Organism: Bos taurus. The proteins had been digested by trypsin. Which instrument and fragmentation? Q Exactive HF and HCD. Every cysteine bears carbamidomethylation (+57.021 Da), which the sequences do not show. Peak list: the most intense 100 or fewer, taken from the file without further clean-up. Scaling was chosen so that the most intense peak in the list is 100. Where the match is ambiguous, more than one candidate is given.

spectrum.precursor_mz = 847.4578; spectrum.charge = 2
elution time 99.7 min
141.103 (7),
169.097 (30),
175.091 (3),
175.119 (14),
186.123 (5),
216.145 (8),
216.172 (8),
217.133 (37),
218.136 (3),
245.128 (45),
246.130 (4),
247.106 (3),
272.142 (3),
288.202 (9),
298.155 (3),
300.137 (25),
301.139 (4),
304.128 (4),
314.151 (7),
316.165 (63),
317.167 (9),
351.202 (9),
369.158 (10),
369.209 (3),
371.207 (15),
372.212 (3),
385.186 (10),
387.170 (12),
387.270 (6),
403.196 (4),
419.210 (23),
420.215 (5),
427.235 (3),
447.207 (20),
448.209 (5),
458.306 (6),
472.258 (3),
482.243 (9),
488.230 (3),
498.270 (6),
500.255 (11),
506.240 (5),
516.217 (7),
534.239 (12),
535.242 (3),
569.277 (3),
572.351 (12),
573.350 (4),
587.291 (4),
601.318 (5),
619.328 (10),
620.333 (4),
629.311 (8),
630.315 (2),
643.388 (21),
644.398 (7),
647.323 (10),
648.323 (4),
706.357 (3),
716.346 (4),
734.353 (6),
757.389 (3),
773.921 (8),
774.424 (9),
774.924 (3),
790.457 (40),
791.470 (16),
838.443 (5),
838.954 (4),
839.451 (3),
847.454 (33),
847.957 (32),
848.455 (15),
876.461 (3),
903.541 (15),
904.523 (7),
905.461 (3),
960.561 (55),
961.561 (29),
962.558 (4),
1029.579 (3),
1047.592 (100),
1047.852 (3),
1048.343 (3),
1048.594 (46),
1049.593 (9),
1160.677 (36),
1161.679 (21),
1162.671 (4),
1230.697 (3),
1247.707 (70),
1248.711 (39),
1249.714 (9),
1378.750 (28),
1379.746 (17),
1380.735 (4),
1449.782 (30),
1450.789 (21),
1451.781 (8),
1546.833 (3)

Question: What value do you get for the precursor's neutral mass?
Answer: (m/z − 1.00728) × 2 = 1692.901 Da.

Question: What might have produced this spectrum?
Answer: FPAMSLSGLFANAVLR
Chance of being right: 99%

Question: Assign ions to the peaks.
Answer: 141.103 -> int PA-CO | 169.097 -> int PA | 175.119 -> y1 | 217.133 -> a2 | 218.136 -> a2 M+1 | 245.128 -> b2 | 246.130 -> b2 M+1 | 288.202 -> y2 | 298.155 -> b3-H2O | 300.137 -> int PAM | 301.139 -> int PAM M+1 | 316.165 -> b3 | 317.167 -> b3 M+1 | 387.170 -> int PAMS | 387.270 -> y3 | 419.210 -> a4 | 420.215 -> a4 M+1 | 447.207 -> b4 | 448.209 -> b4 M+1 | 458.306 -> y4 | 500.255 -> int PAMSL | 506.240 -> a5 | 534.239 -> b5 | 535.242 -> b5 M+1 | 572.351 -> y5 | 573.350 -> y5 M+1 | 619.328 -> a6 | 620.333 -> a6 M+1 | 629.311 -> b6-H2O | 630.315 -> b6-H2O M+1 | 643.388 -> y6 | 644.398 -> y6 M+1 | 647.323 -> b6 | 648.323 -> b6 M+1 | 706.357 -> a7 | 716.346 -> b7-H2O | 734.353 -> b7 | 773.921 -> y15++ | 774.424 -> y15++ M+1 | 774.924 -> y15++ M+2 | 790.457 -> y7 | 847.454 -> p++ | 847.957 -> p++ M+1 | 848.455 -> p++ M+2 | 903.541 -> y8 | 960.561 -> y9 | 961.561 -> y9 M+1 | 962.558 -> y9 M+2 | 1029.579 -> y10-H2O | 1047.592 -> y10 | 1048.594 -> y10 M+1 | 1049.593 -> y10 M+2 | 1160.677 -> y11 | 1161.679 -> y11 M+1 | 1247.707 -> y12 | 1248.711 -> y12 M+1 | 1249.714 -> y12 M+2 | 1378.750 -> y13 | 1379.746 -> y13 M+1 | 1449.782 -> y14 | 1450.789 -> y14 M+1 | 1451.781 -> y14 M+2 | 1546.833 -> y15

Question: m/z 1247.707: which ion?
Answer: The signal at m/z 1247.707 is annotated y12: the last 12 residues (SLSGLFANAVLR), charge 1+.